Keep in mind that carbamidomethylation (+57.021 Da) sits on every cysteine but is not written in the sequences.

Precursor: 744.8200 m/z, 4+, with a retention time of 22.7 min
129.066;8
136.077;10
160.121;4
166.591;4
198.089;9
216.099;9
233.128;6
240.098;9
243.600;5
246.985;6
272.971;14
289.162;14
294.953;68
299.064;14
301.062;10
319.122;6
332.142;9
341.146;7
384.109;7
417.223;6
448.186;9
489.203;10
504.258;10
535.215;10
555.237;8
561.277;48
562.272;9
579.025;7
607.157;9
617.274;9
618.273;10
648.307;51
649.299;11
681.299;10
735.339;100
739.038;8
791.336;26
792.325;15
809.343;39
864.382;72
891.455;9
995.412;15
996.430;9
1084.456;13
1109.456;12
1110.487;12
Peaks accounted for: 289.162 (y3 +GGR), 417.223 (y4 +Q), 504.258 (y5 +S), 561.277 (y6 +G), 648.307 (y7 +S), 735.339 (y8 +S), 864.382 (y9 +E), 995.412 (y10 +M), 1109.456 (y11 +N), 555.237 (y11 2+), 1084.456 (y20 2+), 216.099 (b2 +QS), 809.343 (b7), 489.203 (y10-H2O 2+), 198.089 (b2-H2O), 448.186 (b4-H2O), 535.215 (b5-H2O), 791.336 (b7-H2O), 792.325 (b7-NH3), 136.077 (immonium Y)
Top candidate: QSSYSQQPYNN(deam)QGQQQNMESSGSQGGR (15%); or QSSYSQQPYN(deam)NQGQQQNMESSGSQGGR (15%); or QSSYSQQPYNNQGQQ(deam)QNMESSGSQGGR (10%); or QSSYSQQPYNNQ(deam)GQQQNMESSGSQGGR (10%)
The site of the modification is ambiguous.

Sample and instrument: This one is from Homo sapiens. Protease: trypsin. Dissociation method: HCD.